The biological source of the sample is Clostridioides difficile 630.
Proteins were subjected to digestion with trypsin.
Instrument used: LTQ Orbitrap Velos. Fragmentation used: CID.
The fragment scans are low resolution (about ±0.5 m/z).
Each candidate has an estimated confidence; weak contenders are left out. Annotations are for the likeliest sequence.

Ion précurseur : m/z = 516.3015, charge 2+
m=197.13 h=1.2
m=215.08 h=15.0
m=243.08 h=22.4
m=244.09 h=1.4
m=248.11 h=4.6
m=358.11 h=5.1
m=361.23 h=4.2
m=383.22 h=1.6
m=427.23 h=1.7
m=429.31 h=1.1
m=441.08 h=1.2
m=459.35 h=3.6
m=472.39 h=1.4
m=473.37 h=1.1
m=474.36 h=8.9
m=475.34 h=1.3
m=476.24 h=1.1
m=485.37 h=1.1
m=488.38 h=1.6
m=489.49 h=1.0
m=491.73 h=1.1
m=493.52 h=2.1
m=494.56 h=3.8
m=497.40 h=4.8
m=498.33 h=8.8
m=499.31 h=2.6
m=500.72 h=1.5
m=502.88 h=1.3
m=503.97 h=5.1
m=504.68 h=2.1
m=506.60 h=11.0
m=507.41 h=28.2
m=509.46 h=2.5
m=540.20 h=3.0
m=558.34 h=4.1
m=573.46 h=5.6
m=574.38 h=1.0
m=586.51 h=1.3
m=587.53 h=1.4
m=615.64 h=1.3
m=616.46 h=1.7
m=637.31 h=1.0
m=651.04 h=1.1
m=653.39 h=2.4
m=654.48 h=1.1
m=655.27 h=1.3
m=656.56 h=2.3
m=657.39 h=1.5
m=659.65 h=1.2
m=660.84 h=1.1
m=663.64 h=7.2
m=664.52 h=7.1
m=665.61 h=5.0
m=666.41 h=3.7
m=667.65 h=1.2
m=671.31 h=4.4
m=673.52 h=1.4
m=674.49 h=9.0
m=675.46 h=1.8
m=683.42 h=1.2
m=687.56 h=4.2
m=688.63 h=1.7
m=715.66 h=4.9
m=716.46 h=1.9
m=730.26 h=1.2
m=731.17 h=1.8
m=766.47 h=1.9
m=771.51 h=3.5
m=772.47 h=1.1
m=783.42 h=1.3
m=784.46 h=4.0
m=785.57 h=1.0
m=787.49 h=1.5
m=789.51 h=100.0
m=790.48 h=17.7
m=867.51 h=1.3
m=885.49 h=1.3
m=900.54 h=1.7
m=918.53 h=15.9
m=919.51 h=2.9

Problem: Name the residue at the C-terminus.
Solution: Lysine, i.e. K.

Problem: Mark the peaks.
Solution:
mz,ion
789.51,y7
507.41,precursor-H2O++
243.08,b2
790.48,y7 M+1
918.53,y8
215.08,a2
674.49,y6
474.36,y4
573.46,y5
358.11,b3
248.11,y2
671.31,b6
361.23,y3
558.34,b5
784.46,b7
459.35,b4
771.51,y7-H2O
540.20,b5-H2O
919.51,y8 M+1
653.39,b6-H2O
656.56,y6-H2O
675.46,y6 M+1
475.34,y4 M+1
654.48,b6-H2O M+1
574.38,y5 M+1
785.57,b7 M+1

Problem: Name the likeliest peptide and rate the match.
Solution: IEDTVLITK (0.99)